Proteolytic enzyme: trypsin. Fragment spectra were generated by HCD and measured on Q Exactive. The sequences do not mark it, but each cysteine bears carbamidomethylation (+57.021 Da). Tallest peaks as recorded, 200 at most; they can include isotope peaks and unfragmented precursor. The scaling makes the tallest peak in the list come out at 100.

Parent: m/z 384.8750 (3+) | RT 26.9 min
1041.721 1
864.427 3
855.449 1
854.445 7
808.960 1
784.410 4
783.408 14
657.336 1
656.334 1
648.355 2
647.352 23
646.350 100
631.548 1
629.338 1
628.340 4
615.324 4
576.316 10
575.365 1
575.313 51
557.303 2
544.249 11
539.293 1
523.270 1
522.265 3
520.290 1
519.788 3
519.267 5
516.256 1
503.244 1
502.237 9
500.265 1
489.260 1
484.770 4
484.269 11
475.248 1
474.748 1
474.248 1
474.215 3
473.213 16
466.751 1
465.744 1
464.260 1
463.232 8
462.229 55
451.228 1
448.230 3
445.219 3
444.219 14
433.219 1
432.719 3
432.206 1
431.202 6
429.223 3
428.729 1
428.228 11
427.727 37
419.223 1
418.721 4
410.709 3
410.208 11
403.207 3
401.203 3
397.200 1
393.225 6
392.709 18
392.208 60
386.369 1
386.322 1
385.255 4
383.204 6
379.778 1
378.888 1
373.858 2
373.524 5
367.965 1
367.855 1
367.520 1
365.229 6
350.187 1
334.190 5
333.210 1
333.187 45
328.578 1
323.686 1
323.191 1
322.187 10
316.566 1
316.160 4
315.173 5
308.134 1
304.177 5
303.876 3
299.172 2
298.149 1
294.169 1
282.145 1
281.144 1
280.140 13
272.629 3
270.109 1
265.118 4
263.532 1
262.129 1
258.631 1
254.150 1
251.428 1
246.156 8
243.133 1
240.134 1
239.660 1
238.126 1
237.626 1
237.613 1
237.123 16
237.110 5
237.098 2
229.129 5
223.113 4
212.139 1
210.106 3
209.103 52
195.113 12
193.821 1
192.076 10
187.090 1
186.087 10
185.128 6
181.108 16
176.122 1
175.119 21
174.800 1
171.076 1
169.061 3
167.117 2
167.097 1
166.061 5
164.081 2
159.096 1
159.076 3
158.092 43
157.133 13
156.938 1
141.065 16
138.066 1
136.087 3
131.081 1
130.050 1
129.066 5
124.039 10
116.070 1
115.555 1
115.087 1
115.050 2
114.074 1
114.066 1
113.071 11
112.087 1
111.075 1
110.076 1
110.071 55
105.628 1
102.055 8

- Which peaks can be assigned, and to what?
  175.119 -> y1 | 246.156 -> y2 | 333.187 -> y3 | 167.097 -> y3++ | 462.229 -> y4 | 575.313 -> y5 | 646.350 -> y6 | 783.408 -> y7 | 392.208 -> y7++ | 854.445 -> y8 | 427.727 -> y8++ | 484.269 -> y9++ | 519.788 -> y10++ | 186.087 -> b2 | 299.172 -> b3 | 229.129 -> y2-NH3 | 315.173 -> y3-H2O | 316.160 -> y3-NH3 | 444.219 -> y4-H2O | 557.303 -> y5-H2O | 628.340 -> y6-H2O | 383.204 -> y7-H2O++ | 418.721 -> y8-H2O++ | 169.061 -> b2-NH3 | 489.260 -> b5-H2O | 158.092 -> a2 | 131.081 -> int SA-CO | 141.065 -> int SA-H2O | 157.133 -> int AL-CO | 159.076 -> int SA | 181.108 -> int AH-CO | 185.128 -> int AL | 209.103 -> int AH | 243.133 -> int LQ[Deamidated] | 280.140 -> int AHA | 322.187 -> int LAH | 393.225 -> int ALAH | 401.203 -> int ALQ[Deamidated]S | 451.228 -> int HALQ[Deamidated] | 110.071 -> imm(H) | 112.087 -> imm(R-NH3) | 111.075 -> imm(H) isotope | 159.096 -> a2 isotope | 176.122 -> y1 isotope | 187.090 -> b2 isotope | 210.106 -> int AH isotope | 281.144 -> int AHA isotope | 323.191 -> int LAH isotope | 334.190 -> y3 isotope | 392.709 -> y7++ isotope | 419.223 -> y8-H2O++ isotope | 428.228 -> y8++ isotope | 428.729 -> y8++ 2nd isotope | 445.219 -> y4-H2O isotope | 463.232 -> y4 isotope | 484.770 -> y9++ isotope | 520.290 -> y10++ isotope | 576.316 -> y5 isotope | 629.338 -> y6-H2O isotope | 647.352 -> y6 isotope | 648.355 -> y6 2nd isotope | 784.410 -> y7 isotope | 855.449 -> y8 isotope

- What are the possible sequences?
  - NALAHALQ[Deamidated]SAR, probability 0.99

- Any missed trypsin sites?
  Zero.

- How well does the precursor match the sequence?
  Calculation gives m/z 384.8755, hence an error of -1.3 ppm.

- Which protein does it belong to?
  Myosin-6 (MYH6, P13533), residues 1329 to 1339 (not unique: other genes encoding it, 1).

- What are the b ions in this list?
  b2 and b3.